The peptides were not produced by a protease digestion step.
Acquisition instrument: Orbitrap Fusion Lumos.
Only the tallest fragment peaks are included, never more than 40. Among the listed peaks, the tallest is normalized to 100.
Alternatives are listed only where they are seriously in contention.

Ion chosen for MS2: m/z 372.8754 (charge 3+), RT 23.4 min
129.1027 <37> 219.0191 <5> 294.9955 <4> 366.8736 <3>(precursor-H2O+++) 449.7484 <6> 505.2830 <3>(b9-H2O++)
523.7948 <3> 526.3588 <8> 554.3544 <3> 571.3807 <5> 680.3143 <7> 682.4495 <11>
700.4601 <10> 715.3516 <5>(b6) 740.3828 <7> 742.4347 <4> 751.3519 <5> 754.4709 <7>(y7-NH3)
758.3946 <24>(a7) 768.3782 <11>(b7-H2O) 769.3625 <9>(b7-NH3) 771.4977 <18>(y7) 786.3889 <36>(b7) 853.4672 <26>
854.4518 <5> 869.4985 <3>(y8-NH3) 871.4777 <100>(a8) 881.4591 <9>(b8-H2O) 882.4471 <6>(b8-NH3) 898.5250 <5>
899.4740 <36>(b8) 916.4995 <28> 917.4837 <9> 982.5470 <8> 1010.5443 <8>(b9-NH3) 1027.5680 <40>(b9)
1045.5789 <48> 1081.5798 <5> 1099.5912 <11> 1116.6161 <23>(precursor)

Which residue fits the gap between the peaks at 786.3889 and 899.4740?
That is a gap of 113.0851, so it matches leucine or isoleucine (L/I) (residue mass 113.0841).

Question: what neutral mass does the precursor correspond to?
Result 1115.604 Da; calc: (m/z − 1.00728) × 3.

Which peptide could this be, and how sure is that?
#1 ETDRRGALKA [99%]